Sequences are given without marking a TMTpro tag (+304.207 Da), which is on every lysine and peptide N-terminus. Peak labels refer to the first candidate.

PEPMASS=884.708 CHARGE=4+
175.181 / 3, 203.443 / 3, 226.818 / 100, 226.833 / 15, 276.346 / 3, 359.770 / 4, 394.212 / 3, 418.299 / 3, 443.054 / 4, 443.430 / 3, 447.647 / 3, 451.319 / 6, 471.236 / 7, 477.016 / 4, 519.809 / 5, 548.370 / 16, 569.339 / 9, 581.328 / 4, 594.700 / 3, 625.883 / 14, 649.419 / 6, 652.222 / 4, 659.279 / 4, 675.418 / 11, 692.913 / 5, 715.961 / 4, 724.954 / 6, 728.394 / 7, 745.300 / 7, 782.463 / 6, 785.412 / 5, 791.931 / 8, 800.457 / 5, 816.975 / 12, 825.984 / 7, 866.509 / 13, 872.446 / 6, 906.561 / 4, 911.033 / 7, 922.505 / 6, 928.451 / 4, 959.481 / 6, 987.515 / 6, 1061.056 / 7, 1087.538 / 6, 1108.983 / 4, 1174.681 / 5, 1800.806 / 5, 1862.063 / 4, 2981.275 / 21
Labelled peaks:
y7: 1174.681
y9^2 +PL: 692.913
y11^2 +TN: 800.457
y14^2 +MDQ: 987.515
y15^2 +F: 1061.056
b2 +EF: 581.328
b3 +F: 728.394
b4 +G: 785.412
b5 +S: 872.446
b6 +S: 959.481
b7 +Q: 1087.538
Proposed peptide: EFFGSSQLSQFMDQTNPLSEITHKR
Assignment confidence: 0.90
Chemical formula: C144[13C]14H245N37[15N]4O48S
Theoretical neutral mass: 3534.8062 Da
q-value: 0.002
Species: Bdellovibrio bacteriovorus
Observed mass: 3534.803 Da
Order not shown by the fragments: E1-F2, L8-Q10, M12-Q14, T15-N16, P17-L18, S19-R25

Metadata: The sample originates from Bdellovibrio bacteriovorus HD100. The sample: strain: HD100 and K-12 MG1655; material: cell pellet; genotype: wild type; medium: Ca/HEPES buffer. Cleavage enzyme: trypsin. The mass spectrometer was Orbitrap Fusion Lumos.